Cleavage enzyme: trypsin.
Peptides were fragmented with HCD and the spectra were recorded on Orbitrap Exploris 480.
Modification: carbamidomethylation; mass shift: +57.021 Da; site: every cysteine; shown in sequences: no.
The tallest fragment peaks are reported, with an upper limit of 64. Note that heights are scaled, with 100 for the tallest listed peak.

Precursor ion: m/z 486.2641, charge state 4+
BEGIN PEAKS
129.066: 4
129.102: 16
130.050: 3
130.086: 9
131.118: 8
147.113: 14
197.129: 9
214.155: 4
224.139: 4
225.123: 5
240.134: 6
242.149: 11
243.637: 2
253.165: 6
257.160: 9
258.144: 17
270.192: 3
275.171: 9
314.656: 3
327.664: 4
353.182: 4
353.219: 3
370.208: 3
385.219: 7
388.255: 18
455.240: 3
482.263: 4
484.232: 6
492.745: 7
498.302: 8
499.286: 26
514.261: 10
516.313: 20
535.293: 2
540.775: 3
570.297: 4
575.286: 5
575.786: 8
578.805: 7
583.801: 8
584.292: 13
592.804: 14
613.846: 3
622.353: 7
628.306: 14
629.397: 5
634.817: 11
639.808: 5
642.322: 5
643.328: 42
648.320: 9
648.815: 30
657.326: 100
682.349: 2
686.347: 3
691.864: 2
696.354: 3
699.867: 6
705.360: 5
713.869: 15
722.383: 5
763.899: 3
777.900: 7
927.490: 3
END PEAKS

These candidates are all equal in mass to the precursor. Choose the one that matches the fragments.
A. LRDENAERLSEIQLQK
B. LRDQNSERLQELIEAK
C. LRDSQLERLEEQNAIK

Candidate A: LRDENAERLSEIQLQK. Matching the b and y ions to the spectrum gives 16 for A, 3 for B and 3 for C.

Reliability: 99%
Labelled peaks: 657.326 (b11++), 648.815 (b11-NH3++), 499.286 (y4-NH3+), 516.313 (y4+), 388.255 (y3+), 258.144 (y2-NH3+), 129.102 (y1-H2O+), 713.869 (b12++), 147.113 (y1+), 628.306 (b5+), 592.804 (b10++), 584.292 (b10-NH3++), 242.149 (internal IQ), 514.261 (b4+), 130.086 (y1-NH3+), 257.160 (y2-H2O+), 648.320 (b11-H2O++), 275.171 (y2+), 583.801 (b10-H2O++), 498.302 (y4-H2O+), 777.900 (b13++), 622.353 (y10++), 385.219 (b3+), 492.745 (b8++), 253.165 (b2-NH3+), 484.232 (b8-NH3++), 705.360 (b12-NH3++), 629.397 (y5+), 214.155 (internal IQ-CO), 613.846 (y10-NH3++), 270.192 (b2+), 370.208 (internal QLQ), 314.656 (b5++), 540.775 (b9-NH3++)